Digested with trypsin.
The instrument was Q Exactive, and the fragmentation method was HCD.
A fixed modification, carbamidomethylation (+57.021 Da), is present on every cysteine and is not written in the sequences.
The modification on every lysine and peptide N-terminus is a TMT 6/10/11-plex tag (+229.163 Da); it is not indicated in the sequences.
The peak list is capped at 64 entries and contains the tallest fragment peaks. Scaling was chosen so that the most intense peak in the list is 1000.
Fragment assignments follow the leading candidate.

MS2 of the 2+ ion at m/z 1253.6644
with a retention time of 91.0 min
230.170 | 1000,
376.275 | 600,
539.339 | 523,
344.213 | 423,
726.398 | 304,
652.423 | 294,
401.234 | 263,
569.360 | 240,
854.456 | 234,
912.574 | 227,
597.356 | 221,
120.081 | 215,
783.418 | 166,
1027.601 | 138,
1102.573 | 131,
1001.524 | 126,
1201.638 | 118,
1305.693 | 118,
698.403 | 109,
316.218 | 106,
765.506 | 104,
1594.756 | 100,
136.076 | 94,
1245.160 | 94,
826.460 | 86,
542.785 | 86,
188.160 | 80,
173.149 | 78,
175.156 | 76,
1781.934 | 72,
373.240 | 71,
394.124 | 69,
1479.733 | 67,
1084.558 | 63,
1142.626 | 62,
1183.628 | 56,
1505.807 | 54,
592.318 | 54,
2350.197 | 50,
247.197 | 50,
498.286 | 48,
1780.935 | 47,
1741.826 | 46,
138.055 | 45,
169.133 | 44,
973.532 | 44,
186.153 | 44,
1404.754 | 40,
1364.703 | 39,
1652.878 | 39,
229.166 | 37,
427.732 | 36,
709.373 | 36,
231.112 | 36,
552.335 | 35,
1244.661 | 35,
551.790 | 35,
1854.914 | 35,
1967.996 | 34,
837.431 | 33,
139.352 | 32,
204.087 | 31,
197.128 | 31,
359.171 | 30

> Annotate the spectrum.
376.275: y1; 539.339: y2; 652.423: y3; 765.506: y4; 912.574: y5; 1027.601: y6; 1142.626: y7; 1305.693: y8; 1404.754: y9; 1505.807: y10; 1652.878: y11; 1780.935: y13; 344.213: b1; 401.234: b2; 498.286: b3; 597.356: b4; 726.398: b5; 783.418: b6; 854.456: b7; 1001.524: b8; 1102.573: b9; 1201.638: b10; 1364.703: b11; 1479.733: b12; 1594.756: b13; 1741.826: b14; 1854.914: b15; 1967.996: b16; 709.373: b5-NH3; 837.431: b7-NH3; 1084.558: b9-H2O; 1183.628: b10-H2O; 316.218: a1; 373.240: a2; 569.360: a4; 698.403: a5; 826.460: a7; 973.532: a8; 1244.661: precursor-H2O++; 1245.160: precursor-NH3++; 169.133: internal PV-CO; 197.128: internal PV; 394.124: internal YDD; 120.081: F immonium; 136.076: Y immonium; 230.170: intact tag; 1781.934: y13 13C

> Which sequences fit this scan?
NGPVEGAFTVYDDFLLYK (prob. 99%)